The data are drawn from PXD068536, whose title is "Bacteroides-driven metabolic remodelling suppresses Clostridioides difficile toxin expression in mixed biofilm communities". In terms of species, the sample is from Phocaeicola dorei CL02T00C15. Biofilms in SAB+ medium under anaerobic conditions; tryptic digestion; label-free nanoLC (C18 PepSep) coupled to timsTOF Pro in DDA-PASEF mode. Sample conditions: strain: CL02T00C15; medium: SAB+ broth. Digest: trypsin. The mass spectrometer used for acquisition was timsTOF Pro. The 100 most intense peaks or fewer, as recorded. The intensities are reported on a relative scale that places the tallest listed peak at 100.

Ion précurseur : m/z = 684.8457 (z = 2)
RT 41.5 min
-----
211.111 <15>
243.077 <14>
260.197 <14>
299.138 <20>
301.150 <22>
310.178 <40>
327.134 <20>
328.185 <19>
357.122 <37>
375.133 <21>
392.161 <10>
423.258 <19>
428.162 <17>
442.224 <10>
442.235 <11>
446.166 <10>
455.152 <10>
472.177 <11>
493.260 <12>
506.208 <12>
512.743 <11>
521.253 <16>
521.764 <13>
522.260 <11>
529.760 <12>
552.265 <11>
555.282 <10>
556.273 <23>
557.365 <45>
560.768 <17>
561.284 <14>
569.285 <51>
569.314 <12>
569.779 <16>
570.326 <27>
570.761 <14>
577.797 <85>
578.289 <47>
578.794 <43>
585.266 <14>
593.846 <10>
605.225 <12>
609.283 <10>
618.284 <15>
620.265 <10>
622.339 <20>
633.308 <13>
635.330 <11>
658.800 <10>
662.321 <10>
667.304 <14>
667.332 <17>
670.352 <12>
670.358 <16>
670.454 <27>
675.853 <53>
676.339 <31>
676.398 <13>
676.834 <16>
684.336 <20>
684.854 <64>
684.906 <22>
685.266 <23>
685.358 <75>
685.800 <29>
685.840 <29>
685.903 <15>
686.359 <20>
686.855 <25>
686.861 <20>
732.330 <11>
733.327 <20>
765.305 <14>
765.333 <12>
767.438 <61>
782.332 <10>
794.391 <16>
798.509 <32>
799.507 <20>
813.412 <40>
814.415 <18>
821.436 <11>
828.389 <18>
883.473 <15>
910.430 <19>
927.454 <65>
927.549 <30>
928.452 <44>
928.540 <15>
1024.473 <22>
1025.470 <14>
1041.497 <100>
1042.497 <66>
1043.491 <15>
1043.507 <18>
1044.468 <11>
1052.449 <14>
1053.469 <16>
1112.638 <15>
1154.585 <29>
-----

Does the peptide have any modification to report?
No.

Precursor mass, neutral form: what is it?
Neutral mass: 1367.677 Da; formula: (m/z − 1.00728) × 2.

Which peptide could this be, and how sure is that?
DVLNNQDFIYK
Confidence: very high

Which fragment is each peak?
310.178 is y2 +YK, 423.258 is y3 +I, 570.326 is y4 +F, 813.412 is y6 +QD, 927.454 is y7 +N, 1041.497 is y8 +N, 521.253 is y8^2, 1154.585 is y9 +L, 577.797 is y9^2, 328.185 is b3 +DVL, 442.235 is b4 +N, 556.273 is b5 +N, 910.430 is y7-NH3, 1024.473 is y8-NH3, 512.743 is y8-NH3^2, 569.285 is y9-NH3^2, 667.304 is b6-NH3, 782.332 is b7-NH3, 472.177 is internal NNQD, 814.415 is y6 13C, 928.452 is y7 13C, 1025.470 is y8-NH3 13C, 1042.497 is y8 13C, 1043.507 is y8 13C2

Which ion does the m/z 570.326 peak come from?
What appears at m/z 570.326 is y4, namely the last 4 residues (FIYK), charge 1+.